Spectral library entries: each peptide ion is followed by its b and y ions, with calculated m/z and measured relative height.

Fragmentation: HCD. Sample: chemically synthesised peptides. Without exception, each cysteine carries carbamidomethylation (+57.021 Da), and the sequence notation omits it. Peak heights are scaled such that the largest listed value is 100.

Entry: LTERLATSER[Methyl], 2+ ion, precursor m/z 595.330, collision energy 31
189.135 100 y1
215.139 12 b2
318.177 3 y2
405.209 8 y3
423.743 75 y7++
488.265 11 y8++
500.283 16 b4
506.257 24 y4
538.788 3 y9++
577.294 46 y5
613.367 6 b5
684.404 10 b6
690.378 51 y6
785.452 9 b7
872.484 13 b8
1001.526 92 b9

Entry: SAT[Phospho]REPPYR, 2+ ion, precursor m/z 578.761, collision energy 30
159.076 7 b2
175.119 34 y1
361.647 4 b6++
409.219 39 y6++
435.235 6 y3
532.288 100 y4
625.234 21 b5
661.330 14 y5
982.403 5 b8

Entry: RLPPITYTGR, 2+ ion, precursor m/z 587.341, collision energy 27
175.119 24 y1
270.192 48 b2
404.222 6 y7++
452.748 49 y8++
471.774 7 b8++
577.382 13 b5
678.430 10 b6
807.436 8 y7
841.493 17 b7
904.489 100 y8
942.541 12 b8
999.562 16 b9
1017.573 58 y9

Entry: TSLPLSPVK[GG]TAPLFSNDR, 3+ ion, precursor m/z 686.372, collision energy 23
175.119 2 y1
189.087 7 b2
302.171 6 b3
399.224 2 b4
424.717 36 y7++
460.235 2 y8++
491.221 4 y4
512.308 6 b5
569.827 3 b10++
599.340 8 b6
605.346 6 b11++
638.289 10 y5
681.362 4 y11++
729.889 15 y12++
751.373 5 y6
773.405 14 y13++
829.947 3 y14++
848.426 100 y7
878.473 87 y15++
919.463 4 y8
935.015 8 y16++
1020.511 7 y9
1209.684 8 b11

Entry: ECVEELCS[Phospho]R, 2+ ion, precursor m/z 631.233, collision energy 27
175.119 26 y1
290.081 91 b2
342.117 12 y2
389.149 28 b3
502.148 38 y3
566.712 16 y8++
615.232 78 y4
744.275 50 y5
873.317 100 y6
972.386 91 y7

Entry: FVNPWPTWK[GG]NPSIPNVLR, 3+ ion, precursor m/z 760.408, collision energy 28
175.119 14 y1
247.144 28 b2
288.203 8 y2
299.687 12 y5++
361.187 27 b3
448.272 17 y8++
458.240 8 b4
598.367 100 y5
644.319 12 b5
711.451 9 y6
741.372 16 b6
798.483 12 y7
818.452 99 y13++
895.536 57 y8
911.492 28 y14++
960.018 70 y15++
1009.579 27 y9
1017.039 21 y16++
1028.499 9 b8

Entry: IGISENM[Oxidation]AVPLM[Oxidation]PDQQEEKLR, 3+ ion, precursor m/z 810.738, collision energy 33
171.113 10 b2
175.119 10 y1
284.197 3 b3
288.203 6 y2
371.229 3 b4
416.298 10 y3
465.754 4 y7++
500.271 2 b5
523.267 4 y8++
545.341 8 y4
571.794 31 y9++
614.314 4 b6
645.311 13 y10++
674.383 10 y5
701.853 2 y11++
750.380 43 y12++
761.350 6 b7
799.914 8 y13++
802.442 12 y6
832.387 9 b8
930.500 26 y7
931.455 18 b9
1028.508 3 b10
1045.527 9 y8
1141.592 2 b11
1142.580 100 y9
1289.615 6 y10
1402.699 2 y11
1499.752 17 y12

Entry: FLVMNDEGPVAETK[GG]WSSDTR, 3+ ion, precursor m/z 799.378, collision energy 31
175.119 6 y1
261.160 100 b2
276.167 63 y2
360.228 26 b3
391.194 6 y3
478.226 13 y4
497.241 3 y7++
547.765 6 y8++
565.258 52 y5
647.805 4 y10++
745.865 20 y12++
751.337 67 y6
774.376 19 y13++
838.897 8 y14++
896.411 12 y15++
906.403 4 b8
953.432 15 y16++
993.475 24 y7
1018.953 13 y17++
1068.487 7 y18++
1094.522 38 y8
1102.524 3 b10
1223.565 37 y9
1294.602 54 y10
1393.671 6 y11
1490.723 22 y12
1547.745 22 y13

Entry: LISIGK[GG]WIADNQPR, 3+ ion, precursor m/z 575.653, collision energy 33
227.175 26 b2
272.172 22 y2
314.207 9 b3
400.230 5 y3
514.273 29 y4
621.323 8 y9++
629.300 32 y5
649.834 14 y10++
700.337 100 y6
706.376 4 y11++
726.451 3 b6
749.892 10 y12++
806.434 2 y13++
813.421 62 y7
912.530 6 b7
999.501 77 y8
1241.639 2 y9
1298.660 10 y10